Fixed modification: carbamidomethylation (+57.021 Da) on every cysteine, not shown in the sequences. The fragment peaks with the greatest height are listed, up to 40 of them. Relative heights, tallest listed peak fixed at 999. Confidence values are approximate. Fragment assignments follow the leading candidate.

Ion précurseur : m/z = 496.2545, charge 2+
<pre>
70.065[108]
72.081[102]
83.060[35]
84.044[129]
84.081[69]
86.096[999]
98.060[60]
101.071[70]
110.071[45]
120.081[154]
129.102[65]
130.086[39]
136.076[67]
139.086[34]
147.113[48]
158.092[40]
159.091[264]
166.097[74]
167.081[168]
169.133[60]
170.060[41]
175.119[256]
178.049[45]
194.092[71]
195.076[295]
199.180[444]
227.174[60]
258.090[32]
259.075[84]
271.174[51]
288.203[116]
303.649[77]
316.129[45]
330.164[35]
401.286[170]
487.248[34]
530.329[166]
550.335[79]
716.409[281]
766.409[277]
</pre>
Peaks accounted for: 175.119: y1; 288.203: y2; 401.286: y3; 530.329: y4; 716.409: y5; 158.092: y1-NH3; 271.174: y2-NH3; 258.090: b2-H2O; 259.075: b2-NH3; 101.071: a1; 487.248: precursor-H2O 2+; 199.180: internal-IL-CO; 227.174: internal-IL; 316.129: internal-WE; 84.044: immonium E-H2O; 86.096: immonium L/I; 159.091: immonium W
Top candidate: QM[+15.9949]WEILR
Certainty: 0.99
Runners-up: none in contention
Chemical formula: C44H70N12O12S
Precursor error: -1.2 ppm
Source protein: Pumilio homolog 3 (PUM3, Q15397)
Residues: 140-146
Residues the ladder does not order: Q1-M2

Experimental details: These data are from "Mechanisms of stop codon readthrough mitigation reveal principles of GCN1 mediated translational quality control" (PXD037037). Organisms in this study: Caenorhabditis elegans and Homo sapiens. Digested with trypsin. Which instrument and fragmentation? Q Exactive HF and HCD.